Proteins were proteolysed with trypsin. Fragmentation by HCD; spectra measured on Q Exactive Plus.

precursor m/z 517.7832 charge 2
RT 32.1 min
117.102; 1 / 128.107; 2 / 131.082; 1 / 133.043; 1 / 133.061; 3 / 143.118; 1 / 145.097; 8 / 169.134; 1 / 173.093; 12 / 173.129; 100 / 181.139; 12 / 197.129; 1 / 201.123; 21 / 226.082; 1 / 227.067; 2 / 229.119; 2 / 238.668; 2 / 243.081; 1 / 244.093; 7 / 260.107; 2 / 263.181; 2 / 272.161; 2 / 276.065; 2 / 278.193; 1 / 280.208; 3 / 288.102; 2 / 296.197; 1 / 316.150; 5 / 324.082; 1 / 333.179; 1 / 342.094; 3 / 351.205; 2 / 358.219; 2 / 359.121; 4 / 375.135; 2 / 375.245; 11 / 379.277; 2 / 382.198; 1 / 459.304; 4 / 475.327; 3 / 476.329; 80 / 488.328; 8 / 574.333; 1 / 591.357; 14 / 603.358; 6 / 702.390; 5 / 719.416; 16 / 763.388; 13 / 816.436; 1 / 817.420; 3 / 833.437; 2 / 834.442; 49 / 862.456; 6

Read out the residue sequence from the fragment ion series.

Neutral precursor mass: 1033.552 Da, from m/z 517.7832 at charge 2+.

y ions in order from the C-terminus, measured from water plus a proton (19.018):
y1 181.139: +162.121 = R(+6.02)
y2 280.208: +99.069 = V
y3 379.277: +99.069 = V
y4 476.329: +97.052 = P
y5 591.357: +115.028 = D
y6 719.416: +128.059 = Q
y7 834.442: +115.026 = D
Taking the last y ion from MH+ leaves 200.12 = a gap (could be L/I + S, or T + V, in either order)

b ladder (N-terminus first), start = proton (1.007):
b2 201.123: +200.116 = a gap (could be L/I + S, or T + V, in either order)
b3 316.150: +115.027 = D

These steps get as far as {200.116}DQDPVVR(+6), leaving the gaps open.

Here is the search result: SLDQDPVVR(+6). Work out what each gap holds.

200.116 Da is SL, whose residues add up to 200.116.
The whole peptide comes to 1033.550 Da, against 1033.552 measured.

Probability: 99%
Peak identities: int. PV-CO at 169.134, a2 at 173.129, y1 at 181.139, int. PV at 197.129, b2 at 201.123, int. LD at 229.119, y4^2 at 238.668, int. DQ at 244.093, y2-NH3 at 263.181, y2 at 280.208, int. PVV at 296.197, b3 at 316.150, y6-H2O^2 at 351.205, int. DQD at 359.121, y3 at 379.277, y4-NH3 at 459.304, y4 at 476.329, y5-NH3 at 574.333, y5 at 591.357, y6-NH3 at 702.390, y6 at 719.416, y7-H2O at 816.436, y7-NH3 at 817.420, y7 at 834.442